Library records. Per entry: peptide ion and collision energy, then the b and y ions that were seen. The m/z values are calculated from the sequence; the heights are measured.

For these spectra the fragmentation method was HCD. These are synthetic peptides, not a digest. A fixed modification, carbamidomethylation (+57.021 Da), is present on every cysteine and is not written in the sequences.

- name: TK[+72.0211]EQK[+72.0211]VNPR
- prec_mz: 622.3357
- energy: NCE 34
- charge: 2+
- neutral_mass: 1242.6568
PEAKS
175.12|67 (y1)
272.17|213 (y2)
302.17|273 (b2)
386.21|210 (y3)
407.23|4 (y6++)
431.21|102 (b3)
485.28|185 (y4)
559.27|21 (b4)
571.81|24 (y8++)
685.40|199 (y5)
759.39|31 (b5)
813.46|385 (y6)
858.46|8 (b6)
942.50|999 (y7)
972.50|2 (b7)
1142.62|37 (y8)
$$$$

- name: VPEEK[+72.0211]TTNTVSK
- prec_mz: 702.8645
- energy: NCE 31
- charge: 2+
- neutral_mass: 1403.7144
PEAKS
147.11|191 (y1)
197.13|130 (b2)
234.14|308 (y2)
325.18|4 (y6++)
326.17|91 (b3)
333.21|56 (y3)
375.70|2 (y7++)
378.69|1 (b6++)
434.26|49 (y4)
455.21|88 (b4)
475.76|6 (y8++)
536.76|53 (b9++)
540.28|26 (y9++)
548.30|35 (y5)
604.80|3 (y10++)
629.81|6 (b11++)
649.35|86 (y6)
653.33|999 (y11++)
655.33|41 (b5)
750.40|184 (y7)
756.38|16 (b6)
857.43|22 (b7)
950.52|118 (y8)
971.47|16 (b8)
1072.52|27 (b9)
1079.56|136 (y9)
1171.58|10 (b10)
1208.60|118 (y10)
1258.62|1 (b11)
1305.65|26 (y11)
$$$$

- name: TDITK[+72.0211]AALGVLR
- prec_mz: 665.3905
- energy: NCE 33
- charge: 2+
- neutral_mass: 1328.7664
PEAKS
175.12|139 (y1)
217.08|257 (b2)
288.20|89 (y2)
330.17|118 (b3)
387.27|32 (y3)
431.21|83 (b4)
444.29|290 (y4)
450.29|36 (y8++)
500.81|64 (y9++)
557.38|214 (y5)
628.41|477 (y6)
631.33|21 (b5)
699.45|999 (y7)
702.37|28 (b6)
773.40|23 (b7)
899.57|557 (y8)
1000.61|700 (y9)
1113.70|106 (y10)
1228.73|14 (y11)
$$$$

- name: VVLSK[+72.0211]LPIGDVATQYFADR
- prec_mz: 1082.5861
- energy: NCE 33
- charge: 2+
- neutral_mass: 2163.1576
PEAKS
175.12|116 (y1)
199.14|144 (b2)
290.15|14 (y2)
312.23|86 (b3)
361.18|27 (y3)
399.26|35 (b4)
508.25|40 (y4)
599.38|65 (b5)
671.31|45 (y5)
712.46|15 (b6)
726.86|19 (y13++)
783.40|11 (y14++)
799.37|26 (y6)
900.42|52 (y7)
971.46|71 (y8)
1070.53|187 (y9)
1185.55|40 (y10)
1242.57|175 (y11)
1355.66|50 (y12)
1452.71|999 (y13)
1565.80|134 (y14)
1765.91|18 (y15)
1852.94|18 (y16)
1966.03|3 (y17)
$$$$

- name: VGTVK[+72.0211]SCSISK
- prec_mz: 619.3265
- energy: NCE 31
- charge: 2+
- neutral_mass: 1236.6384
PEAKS
147.11|772 (y1)
234.14|790 (y2)
258.14|999 (b3)
347.23|159 (y3)
434.26|45 (y4)
446.22|76 (b8++)
557.33|27 (b5)
594.29|57 (y5)
1004.51|130 (b9)
1138.58|228 (y10)
$$$$

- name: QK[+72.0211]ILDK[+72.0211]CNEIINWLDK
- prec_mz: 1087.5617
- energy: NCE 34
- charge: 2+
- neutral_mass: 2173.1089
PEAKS
147.11|391 (y1)
262.14|649 (y2)
329.18|63 (b2)
375.22|572 (y3)
561.30|482 (y4)
675.35|999 (y5)
788.43|673 (y6)
901.51|438 (y7)
1030.56|208 (y8)
1144.60|486 (y9)
1273.61|65 (b9)
$$$$

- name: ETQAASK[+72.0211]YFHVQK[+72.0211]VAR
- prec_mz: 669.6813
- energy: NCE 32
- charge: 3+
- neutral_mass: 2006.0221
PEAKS
175.12|600 (y1)
231.10|165 (b2)
246.16|180 (y2)
273.17|31 (y4++)
337.20|4 (y5++)
345.22|117 (y3)
359.16|258 (b3)
455.27|241 (y7++)
501.23|77 (b5)
528.80|149 (y8++)
545.34|126 (y4)
588.26|13 (b6)
610.33|287 (y9++)
673.40|463 (y5)
710.39|375 (y10++)
753.91|999 (y11++)
772.47|337 (y6)
789.43|897 (y12++)
824.94|819 (y13++)
881.44|99 (b14++)
888.97|164 (y14++)
909.53|435 (y7)
939.50|37 (y15++)
1056.59|269 (y8)
1098.51|12 (b9)
1219.66|290 (y9)
1419.77|22 (y10)
1506.81|10 (y11)
$$$$

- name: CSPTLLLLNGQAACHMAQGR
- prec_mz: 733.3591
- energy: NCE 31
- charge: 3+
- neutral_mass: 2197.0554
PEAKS
175.12|989 (y1)
232.14|422 (y2)
248.07|856 (b2)
345.12|72 (b3)
360.20|403 (y3)
430.19|111 (y7++)
431.24|910 (y4)
446.17|205 (b4)
465.71|114 (y8++)
501.22|474 (y9++)
559.25|178 (b5)
562.28|536 (y5)
565.25|424 (y10++)
593.76|999 (y11++)
672.34|154 (b6)
699.34|763 (y6)
785.42|158 (b7)
820.41|18 (y15++)
859.37|642 (y7)
884.42|74 (b16++)
927.48|72 (y17++)
930.40|573 (y8)
1001.44|475 (y9)
1069.57|75 (b10)
1129.50|173 (y10)
1186.52|473 (y11)
1197.63|89 (b11)
1339.70|16 (b13)
1413.65|32 (y13)
$$$$

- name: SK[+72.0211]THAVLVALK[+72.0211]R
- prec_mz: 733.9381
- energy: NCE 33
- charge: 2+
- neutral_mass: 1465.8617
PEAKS
175.12|201 (y1)
288.16|255 (b2)
375.24|57 (y2)
389.20|206 (b3)
488.32|80 (y3)
526.26|212 (b4)
539.84|377 (y9++)
559.36|281 (y4)
590.36|173 (y10++)
597.30|307 (b5)
658.42|315 (y5)
690.42|56 (y11++)
696.37|250 (b6)
771.51|614 (y6)
809.45|134 (b7)
870.58|830 (y7)
908.52|81 (b8)
941.61|999 (y8)
979.56|77 (b9)
1078.67|446 (y9)
1092.64|31 (b10)
1179.72|350 (y10)
1292.76|24 (b11)
$$$$

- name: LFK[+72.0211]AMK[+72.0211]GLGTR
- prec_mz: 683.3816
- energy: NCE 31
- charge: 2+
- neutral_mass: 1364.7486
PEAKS
175.12|75 (y1)
261.16|147 (b2)
276.17|44 (y2)
333.19|236 (y3)
417.73|25 (y7++)
446.27|43 (y4)
453.25|6 (y8++)
461.28|335 (b3)
503.29|458 (y5)
517.29|6 (b8++)
532.31|90 (b4)
553.31|206 (y9++)
596.33|2 (b10++)
626.84|44 (y10++)
663.35|20 (b5)
703.41|305 (y6)
834.45|464 (y7)
863.47|5 (b6)
905.49|999 (y8)
920.49|13 (b7)
1033.58|1 (b8)
1090.60|3 (b9)
1105.60|472 (y9)
1252.67|19 (y10)
$$$$

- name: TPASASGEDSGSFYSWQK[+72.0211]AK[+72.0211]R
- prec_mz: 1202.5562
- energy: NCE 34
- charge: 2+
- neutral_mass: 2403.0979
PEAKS
175.12|888 (y1)
199.11|264 (b2)
270.14|273 (b3)
357.18|659 (b4)
375.24|286 (y2)
428.21|999 (b5)
515.25|698 (b6)
$$$$

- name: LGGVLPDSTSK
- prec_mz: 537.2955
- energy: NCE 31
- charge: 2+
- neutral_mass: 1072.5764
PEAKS
147.11|372 (y1)
171.11|434 (b2)
228.13|407 (b3)
234.14|38 (y2)
317.66|8 (y6++)
327.20|343 (b4)
335.19|33 (y3)
422.22|268 (y4)
440.29|61 (b5)
452.24|8 (y9++)
634.30|999 (y6)
652.37|4 (b7)
739.40|4 (b8)
747.39|611 (y7)
846.46|54 (y8)
903.48|164 (y9)
960.50|471 (y10)
$$$$